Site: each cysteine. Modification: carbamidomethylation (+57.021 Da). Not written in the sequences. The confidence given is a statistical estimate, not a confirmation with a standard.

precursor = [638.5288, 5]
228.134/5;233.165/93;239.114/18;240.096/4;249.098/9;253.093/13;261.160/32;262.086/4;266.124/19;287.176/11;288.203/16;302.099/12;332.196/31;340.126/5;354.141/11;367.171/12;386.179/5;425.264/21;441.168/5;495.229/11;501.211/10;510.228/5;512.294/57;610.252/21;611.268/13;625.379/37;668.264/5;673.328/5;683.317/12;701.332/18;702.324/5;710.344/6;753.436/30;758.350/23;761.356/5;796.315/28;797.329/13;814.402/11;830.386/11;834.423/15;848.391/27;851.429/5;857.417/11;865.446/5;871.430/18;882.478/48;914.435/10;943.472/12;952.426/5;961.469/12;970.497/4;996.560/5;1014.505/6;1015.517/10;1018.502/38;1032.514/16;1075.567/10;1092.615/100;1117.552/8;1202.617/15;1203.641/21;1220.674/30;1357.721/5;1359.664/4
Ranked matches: {"ALFIFTHDSIGVGEDGATHQPIEQLSHLR": 0.90}
Modified residues: none
Monoisotopic mass: 3187.6051 Da
Matched intensity: 62%
Cleavages seen: 13 of 28
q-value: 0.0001
Precursor neutral mass: 3187.608 Da
Order not fixed by the main ion series: A1-F3, I4-S9, I10-G11, V12-E14, D15-T18, P21-I22, L28-R29
Identified fragments:
233.165  LF-CO internal
239.114  TH internal
253.093  HD internal
261.160  LF internal
266.124  HQ internal
288.203  y(2)
302.099  GED internal
332.196  b(3)
340.126  HDS internal
354.141  THD internal
367.171  THQ internal
386.179  FTH internal
425.264  y(3)
501.211  FTHD internal
512.294  y(4)
625.379  y(5)
753.436  y(6)
851.429  y(15)++
865.446  y(7)-NH3
882.478  y(7)
1014.505  b(9)-H2O
1032.514  b(9)
1092.615  y(9)
1202.617  b(11)
1203.641  y(10)-NH3
1220.674  y(10)
1357.721  y(11)

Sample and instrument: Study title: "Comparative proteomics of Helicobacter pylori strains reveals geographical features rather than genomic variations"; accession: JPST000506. Experimental condition: organism: Helicobacter pylori. Protein digestion was performed with trypsin.